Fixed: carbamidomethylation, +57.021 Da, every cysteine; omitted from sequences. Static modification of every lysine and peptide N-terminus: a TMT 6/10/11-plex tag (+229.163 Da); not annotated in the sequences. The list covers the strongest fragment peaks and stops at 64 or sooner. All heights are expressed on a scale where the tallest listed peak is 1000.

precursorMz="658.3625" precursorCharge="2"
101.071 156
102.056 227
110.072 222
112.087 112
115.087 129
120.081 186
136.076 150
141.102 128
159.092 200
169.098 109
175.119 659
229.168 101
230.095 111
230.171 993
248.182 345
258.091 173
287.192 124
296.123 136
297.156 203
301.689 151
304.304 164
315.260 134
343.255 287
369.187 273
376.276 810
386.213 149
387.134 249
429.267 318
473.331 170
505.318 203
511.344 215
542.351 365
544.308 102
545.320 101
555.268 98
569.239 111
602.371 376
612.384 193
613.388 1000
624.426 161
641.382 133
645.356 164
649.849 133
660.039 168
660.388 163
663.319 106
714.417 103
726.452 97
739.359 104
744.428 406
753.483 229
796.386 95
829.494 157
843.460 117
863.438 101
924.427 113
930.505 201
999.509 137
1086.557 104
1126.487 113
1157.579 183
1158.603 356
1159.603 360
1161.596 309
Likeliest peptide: GWATVWPNR (prob. 99%)
Modifications: only the fixed ones
Backbone bonds with an ion: 6 of 8
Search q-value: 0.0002
Order not shown by the fragments: W2-A3, P7-N8
Peak identities: 230.17 (intact tag); 175.12 (y1+); 744.43 (b5+); 369.19 (y3-NH3+); 930.51 (b6+); 159.09 (Imm-W); 645.36 (b4+); 386.21 (y3+); 649.85 (p-NH3++); 287.19 (b1+); 112.09 (Imm-R-NH3); 544.31 (b3+); 555.27 (y4-NH3+)

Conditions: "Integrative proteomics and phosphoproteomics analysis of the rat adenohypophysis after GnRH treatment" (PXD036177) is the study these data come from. The specimen is from Rattus norvegicus. The enzyme used for digestion was trypsin. Fragmentation by HCD; spectra measured on Q Exactive HF.